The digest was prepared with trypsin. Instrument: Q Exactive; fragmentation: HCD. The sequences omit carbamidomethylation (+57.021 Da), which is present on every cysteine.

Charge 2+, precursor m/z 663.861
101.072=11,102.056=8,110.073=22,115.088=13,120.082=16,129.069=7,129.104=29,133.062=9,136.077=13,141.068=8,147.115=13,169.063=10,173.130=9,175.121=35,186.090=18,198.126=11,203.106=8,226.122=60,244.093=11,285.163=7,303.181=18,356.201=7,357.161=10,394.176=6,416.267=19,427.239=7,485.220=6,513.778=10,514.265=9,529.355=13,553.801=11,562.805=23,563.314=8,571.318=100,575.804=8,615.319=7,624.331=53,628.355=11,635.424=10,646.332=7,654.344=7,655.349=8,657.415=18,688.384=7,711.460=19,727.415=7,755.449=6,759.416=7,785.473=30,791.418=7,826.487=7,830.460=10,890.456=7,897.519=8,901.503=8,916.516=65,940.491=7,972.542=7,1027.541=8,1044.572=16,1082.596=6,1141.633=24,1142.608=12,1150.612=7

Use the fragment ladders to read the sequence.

Precursor (2+) at m/z 663.861: neutral mass 1325.707 Da.

y ladder from the C-terminus, baseline water + proton = 19.018:
y1 175.121: +156.103 = R
y2 303.181: +128.060 = Q
y3 416.267: +113.086 = L/I
y4 529.355: +113.088 = L/I
y5 657.415: +128.060 = Q
y6 785.473: +128.058 = Q
y7 916.516: +131.043 = M
y8 1044.572: +128.056 = Q
y9 1141.633: +97.061 = P
From the final y ion to the whole peptide (MH+): 185.08 = perhaps A + N, or G + Q (order unknown)

Combined: <185.08>PQMQQLLQR. These steps give only the mass of each gap. L stands for leucine or isoleucine, which have the same mass.

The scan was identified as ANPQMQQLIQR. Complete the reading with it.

185.08 Da is AN, whose residues add up to 185.080.
Whole peptide: calculated 1325.687 Da, measured 1325.707.

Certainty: very strong
Peak identities: y(1) +R = 175.121 | y(2) +Q = 303.181 | y(3) +I = 416.267 | y(4) +L = 529.355 | y(5) +Q = 657.415 | y(6) +Q = 785.473 | y(7) +M = 916.516 | y(8) +Q = 1044.572 | y(9) +P = 1141.633 | y(9)++ = 571.318 | b(2) +AN = 186.090 | y(8)-NH3 = 1027.541 | y(9)-NH3++ = 562.805 | b(2)-NH3 = 169.063 | b(4)-NH3 = 394.176 | p-NH3++ = 655.349 | internal PQ-CO = 198.126 | internal PQ = 226.122 | internal PQM = 357.161 | internal PQMQ = 485.220 | Imm-Q = 101.072